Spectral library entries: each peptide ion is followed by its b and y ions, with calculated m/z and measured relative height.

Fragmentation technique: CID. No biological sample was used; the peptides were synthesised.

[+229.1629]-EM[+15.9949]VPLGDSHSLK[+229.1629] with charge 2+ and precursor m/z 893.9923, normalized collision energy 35
359.213 14 b1
376.276 24 y1
458.258 2 y6++
489.360 7 y2
506.248 16 b2
543.311 1 y8++
576.392 19 y3
591.838 14 y9++
605.317 26 b3
606.300 4 b9++
641.372 8 y10++
649.816 3 b10++
702.369 3 b4
706.358 2 b11++
713.451 15 y4
714.890 7 y11++
800.483 89 y5
815.453 40 b5
872.475 10 b6
915.510 5 y6
972.531 13 y7
987.502 52 b7
1074.534 5 b8
1085.615 7 y8
1182.668 100 y9
1211.593 8 b9
1281.736 11 y10
1298.625 2 b10
1411.709 9 b11
1428.772 8 y11

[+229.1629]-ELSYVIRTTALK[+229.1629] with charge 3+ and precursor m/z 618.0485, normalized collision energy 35
188.642 2 y1++
331.226 12 y4++
359.213 25 b1
376.276 47 y1
459.800 5 y6++
472.297 12 b2
489.360 46 y2
516.342 8 y7++
545.827 52 b7++
559.329 17 b3
560.397 47 y3
565.877 10 y8++
596.350 36 b8++
646.874 17 b9++
661.445 39 y4
682.393 20 b10++
690.924 36 y10++
722.392 41 b4
738.935 35 b11++
747.466 100 y11++
762.492 60 y5
821.461 66 b5
918.593 2 y6
934.545 22 b6
1090.646 1 b7
1363.778 1 b10
1476.862 1 b11

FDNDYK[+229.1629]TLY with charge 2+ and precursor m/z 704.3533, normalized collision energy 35
263.103 1 b2
295.165 3 y2
377.146 2 b3
396.213 3 y3
492.173 6 b4
506.750 3 b6++
557.274 3 b7++
573.306 6 y7++
613.816 100 b8++
655.236 4 b5
753.471 9 y4
916.534 6 y5
1012.494 13 b6
1031.561 2 y6
1113.541 6 b7

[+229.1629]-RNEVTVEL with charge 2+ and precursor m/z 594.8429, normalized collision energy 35
261.145 1 y2
364.716 4 b4++
386.271 1 b1
415.240 11 b5++
464.774 21 b6++
500.314 1 b2
529.296 100 b7++
560.329 1 y5
629.357 3 b3
689.372 1 y6
728.425 3 b4
803.415 1 y7
829.473 4 b5
928.541 8 b6
1057.584 2 b7

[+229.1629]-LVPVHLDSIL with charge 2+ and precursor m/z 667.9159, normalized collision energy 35
343.254 3 b1
388.255 30 b5++
442.323 17 b2
444.797 17 b6++
502.311 90 b7++
539.375 2 b3
545.827 100 b8++
560.329 5 y5
602.369 28 b9++
638.444 27 b4
697.388 7 y6
775.503 18 b5
796.456 2 y7
888.587 7 b6
893.509 10 y8
1003.614 2 b7

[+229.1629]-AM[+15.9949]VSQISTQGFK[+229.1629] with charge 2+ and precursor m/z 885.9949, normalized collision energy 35
376.276 67 y1
580.366 67 y3
762.402 67 b5
809.472 33 y5
896.504 100 y6
1009.588 33 y7
1224.679 67 y9

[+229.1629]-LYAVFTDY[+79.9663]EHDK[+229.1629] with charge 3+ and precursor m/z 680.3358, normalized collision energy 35
314.684 41 y3++
343.254 18 b1
376.276 93 y1
379.206 6 y4++
491.303 100 y2
500.721 58 y5++
506.318 22 b2
558.234 28 y6++
577.355 95 b3
608.758 27 y7++
628.362 68 y3
682.292 1 y8++
731.826 7 y9++
757.404 21 y4
767.345 15 y10++
774.852 40 b10++
823.492 61 b5
832.366 64 b11++
848.877 22 y11++
924.539 21 b6
1000.434 7 y5
1039.566 48 b7
1115.461 7 y6
1216.508 5 y7
1282.596 7 b8
1363.577 4 y8
1411.638 19 b9